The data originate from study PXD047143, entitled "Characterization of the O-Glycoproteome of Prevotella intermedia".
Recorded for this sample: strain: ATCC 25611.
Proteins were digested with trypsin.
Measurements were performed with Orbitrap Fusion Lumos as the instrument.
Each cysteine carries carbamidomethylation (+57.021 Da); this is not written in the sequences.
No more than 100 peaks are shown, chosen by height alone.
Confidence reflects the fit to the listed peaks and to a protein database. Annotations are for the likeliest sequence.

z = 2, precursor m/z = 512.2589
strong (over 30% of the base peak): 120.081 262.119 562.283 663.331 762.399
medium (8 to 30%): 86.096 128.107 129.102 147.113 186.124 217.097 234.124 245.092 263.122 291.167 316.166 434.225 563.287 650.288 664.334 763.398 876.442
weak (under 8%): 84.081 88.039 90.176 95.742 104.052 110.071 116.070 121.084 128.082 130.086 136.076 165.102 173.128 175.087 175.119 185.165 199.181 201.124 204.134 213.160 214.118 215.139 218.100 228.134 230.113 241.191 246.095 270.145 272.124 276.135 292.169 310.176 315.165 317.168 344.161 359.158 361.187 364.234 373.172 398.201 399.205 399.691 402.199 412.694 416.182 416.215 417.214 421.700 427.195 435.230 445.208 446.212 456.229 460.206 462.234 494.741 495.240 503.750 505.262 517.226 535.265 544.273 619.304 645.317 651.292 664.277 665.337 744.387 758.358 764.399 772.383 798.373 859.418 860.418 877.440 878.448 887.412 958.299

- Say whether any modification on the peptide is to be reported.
  Yes - methylation on E7.

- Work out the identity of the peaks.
  K-NH3 immonium (84.081); F immonium (120.081); F immonium isotope (121.084); y1-H2O (129.102); y1-NH3 (130.086); y1 (147.113); int. VT-CO (173.128); y2-H2O (186.124); int. VT (201.124); y2 (204.134); int. NV (214.118); int. TGA (230.113); a2 (234.124); b2-NH3 (245.092); b2-NH3 isotope (246.095); b2 (262.119); b2 isotope (263.122); int. GAE[+14.0157] (272.124); y3 (291.167); y3 isotope (292.169); int. NVT (315.165); b3-NH3 (344.161); int. GAE[+14.0157]S (359.158); b3 (361.187); int. TGAE[+14.0157] (373.172); y4-H2O (416.215); y4 (434.225); y4 isotope (435.230); b4-NH3 (445.208); b4-NH3 isotope (446.212); b4 (462.234); precursor-NH3++ (503.750); y5 (505.262); y6-H2O (544.273); y6 (562.283); y6 isotope (563.287); y7-H2O (645.317); y7 (663.331); y7 isotope (664.334); y7 2nd isotope (665.337); y8-H2O (744.387); y8 (762.399); y8 isotope (763.398); y8 2nd isotope (764.399); y9-NH3 (859.418); y9-NH3 isotope (860.418); y9 (876.442); y9 isotope (877.440); y9 2nd isotope (878.448)

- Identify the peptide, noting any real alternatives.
  1) FNVTGAE[+14.0157]SGK (very likely, 90%)

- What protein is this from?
  Uncharacterized protein (CTM46_00960, A0A2D3LHS0), residues 302 to 311; it is shared, with other genes numbering 10.

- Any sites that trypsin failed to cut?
  No site was missed.